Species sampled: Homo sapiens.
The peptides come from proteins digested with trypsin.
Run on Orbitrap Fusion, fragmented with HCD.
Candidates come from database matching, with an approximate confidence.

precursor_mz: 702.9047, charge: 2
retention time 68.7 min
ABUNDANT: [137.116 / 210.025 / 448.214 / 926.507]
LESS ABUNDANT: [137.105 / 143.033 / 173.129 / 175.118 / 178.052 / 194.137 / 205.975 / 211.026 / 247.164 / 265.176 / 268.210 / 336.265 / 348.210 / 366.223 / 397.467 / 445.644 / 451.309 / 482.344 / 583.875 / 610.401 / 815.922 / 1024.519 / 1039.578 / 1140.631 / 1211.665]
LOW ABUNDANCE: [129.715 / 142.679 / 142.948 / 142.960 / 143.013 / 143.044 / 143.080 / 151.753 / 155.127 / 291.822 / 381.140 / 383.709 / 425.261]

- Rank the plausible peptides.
  GK[+8.0142]ATISNDGATILK[+8.0142] (confidence 0.99)

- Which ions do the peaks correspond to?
  926.51 y9, 137.12 y1-H2O, 194.14 b2, 1140.63 y11, 1039.58 y10, 1211.67 y12, 268.21 y2, 610.40 y6, 265.18 b3, 366.22 b4, 247.16 b3-H2O, 482.34 y4, 1024.52 b11, 348.21 b4-H2O, 155.13 y1

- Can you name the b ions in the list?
  b2, b3, b4 and b11.

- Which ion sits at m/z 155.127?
  At m/z 155.127 the ion is y1, which denotes the last residue (K), charge 1+.

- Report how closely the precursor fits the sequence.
  Calculation gives m/z 702.9050, hence an error of -0.5 ppm.

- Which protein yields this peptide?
  T-complex protein 1 subunit eta (CCT7, Q99832), residues 54 to 67.